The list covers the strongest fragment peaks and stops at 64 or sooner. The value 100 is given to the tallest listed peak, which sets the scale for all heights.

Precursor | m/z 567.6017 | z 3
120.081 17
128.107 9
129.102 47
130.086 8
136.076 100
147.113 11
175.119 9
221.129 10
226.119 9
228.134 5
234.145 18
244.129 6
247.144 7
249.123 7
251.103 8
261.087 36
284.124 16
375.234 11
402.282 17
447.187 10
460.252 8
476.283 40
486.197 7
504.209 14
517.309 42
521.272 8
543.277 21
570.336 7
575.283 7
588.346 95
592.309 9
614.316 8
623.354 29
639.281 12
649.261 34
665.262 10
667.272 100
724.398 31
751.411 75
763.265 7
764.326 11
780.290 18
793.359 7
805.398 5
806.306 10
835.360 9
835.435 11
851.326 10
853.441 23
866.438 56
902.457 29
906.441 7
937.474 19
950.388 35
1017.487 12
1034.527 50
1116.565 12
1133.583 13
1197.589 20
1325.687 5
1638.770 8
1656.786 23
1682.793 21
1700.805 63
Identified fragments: y_1-H2O at 129.102 | y_1-NH3 at 130.086 | Y immonium at 136.076 | y_1 at 147.113 | int DK at 244.129 | b_2 at 261.087 | int PAD at 284.124 | y_3 at 402.282 | int YPAD at 447.187 | b_4-H2O at 486.197 | b_4 at 504.209 | y_4 at 517.309 | y_5-H2O at 570.336 | y_5 at 588.346 | a_5 at 639.281 | b_5-H2O at 649.261 | b_5 at 667.272 | y_6 at 751.411 | b_6 at 764.326 | b_7 at 835.360 | y_7 at 866.438 | y_8 at 937.474 | b_8 at 950.388 | y_9 at 1034.527 | y_10 at 1197.589 | y_11 at 1325.687
Interpretation: YN[Ammonia-loss]DKYPADYADRVK - 0.70
Neutral mass: 1699.783 Da

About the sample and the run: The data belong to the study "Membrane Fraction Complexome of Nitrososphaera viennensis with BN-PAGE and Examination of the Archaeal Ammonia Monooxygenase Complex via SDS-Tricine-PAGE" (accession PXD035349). Source species: Nitrososphaera viennensis EN76. Conditions of this sample: strain: EN76; material: membrane fraction; medium: freshwater medium with ammonium chloride and pyruvate; setting: continuous bioreactor culture; extract: n-dodecyl-beta-D-maltoside solubilised membrane proteins, gel bands. The digestion used trypsin. The mass spectrometer used for acquisition was Q Exactive HF. Fragment m/z values are singly charged equivalents where a charge could be assigned, and as recorded otherwise.